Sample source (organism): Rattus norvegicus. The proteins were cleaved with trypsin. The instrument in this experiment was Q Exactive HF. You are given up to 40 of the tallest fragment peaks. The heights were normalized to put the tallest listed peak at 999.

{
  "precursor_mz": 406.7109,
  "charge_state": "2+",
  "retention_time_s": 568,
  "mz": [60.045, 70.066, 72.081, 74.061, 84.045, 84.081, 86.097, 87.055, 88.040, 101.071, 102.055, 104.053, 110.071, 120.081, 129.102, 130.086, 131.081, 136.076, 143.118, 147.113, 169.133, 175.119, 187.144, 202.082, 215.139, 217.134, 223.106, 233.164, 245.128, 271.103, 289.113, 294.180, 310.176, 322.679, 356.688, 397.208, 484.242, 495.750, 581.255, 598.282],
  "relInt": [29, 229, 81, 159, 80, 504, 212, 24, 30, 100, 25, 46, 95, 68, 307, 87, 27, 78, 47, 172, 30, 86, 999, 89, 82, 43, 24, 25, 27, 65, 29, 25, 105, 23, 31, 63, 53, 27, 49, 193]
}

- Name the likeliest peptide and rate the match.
  TLNSSYK
Match probability: 99%

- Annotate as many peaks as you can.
    147.113 y1
  310.176 y2
  397.208 y3
  484.242 y4
  598.282 y5
  215.139 b2
  129.102 y1-18
  130.086 y1-17
  581.255 y5-17
  74.061 a1
  187.144 a2
  202.082 int(NS)
  271.103 int(NSS-18)
  289.113 int(NSS)
  60.045 imm. S
  84.081 imm. K-17
  86.097 imm. L/I
  87.055 imm. N
  136.076 imm. Y